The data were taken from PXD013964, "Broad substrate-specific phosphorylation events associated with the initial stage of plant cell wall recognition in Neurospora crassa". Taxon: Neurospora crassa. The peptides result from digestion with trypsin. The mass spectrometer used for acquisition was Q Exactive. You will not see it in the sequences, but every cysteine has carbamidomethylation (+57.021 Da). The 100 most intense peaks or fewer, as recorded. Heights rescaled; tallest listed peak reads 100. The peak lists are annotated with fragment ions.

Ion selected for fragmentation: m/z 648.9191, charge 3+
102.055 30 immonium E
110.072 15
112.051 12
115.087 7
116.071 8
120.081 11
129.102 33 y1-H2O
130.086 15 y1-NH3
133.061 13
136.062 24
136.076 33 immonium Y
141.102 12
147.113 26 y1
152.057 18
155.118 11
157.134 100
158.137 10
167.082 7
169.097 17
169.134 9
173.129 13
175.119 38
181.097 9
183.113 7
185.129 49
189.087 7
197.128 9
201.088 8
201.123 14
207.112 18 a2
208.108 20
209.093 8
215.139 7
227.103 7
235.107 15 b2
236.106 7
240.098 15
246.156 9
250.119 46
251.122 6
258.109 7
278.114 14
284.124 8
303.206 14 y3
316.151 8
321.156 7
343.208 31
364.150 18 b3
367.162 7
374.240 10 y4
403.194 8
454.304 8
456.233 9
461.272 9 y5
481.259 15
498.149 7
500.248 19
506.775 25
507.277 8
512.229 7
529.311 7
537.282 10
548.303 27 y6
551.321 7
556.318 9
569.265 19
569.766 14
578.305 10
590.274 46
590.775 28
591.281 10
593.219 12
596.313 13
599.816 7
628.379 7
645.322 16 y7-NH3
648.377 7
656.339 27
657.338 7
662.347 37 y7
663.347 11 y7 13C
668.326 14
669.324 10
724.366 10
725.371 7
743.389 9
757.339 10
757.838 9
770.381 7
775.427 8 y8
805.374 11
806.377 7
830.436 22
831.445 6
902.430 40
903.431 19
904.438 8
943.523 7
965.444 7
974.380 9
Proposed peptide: YAELS[+79.9663]S[+79.9663]DDELNSSAGVK
Posterior probability: 99%
Elemental formula: C74H119N19O38P2; Calculated monoisotopic mass: 1943.7439 Da; Precursor mass error: -4.3 ppm; Cleavages seen: 9 of 16; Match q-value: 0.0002; Protein: Ubiquitin carboxyl-terminal hydrolase (NCU02382, Q7S3W3); Residues whose order the peaks leave open: Y1-A2, L4-E9, G15-V16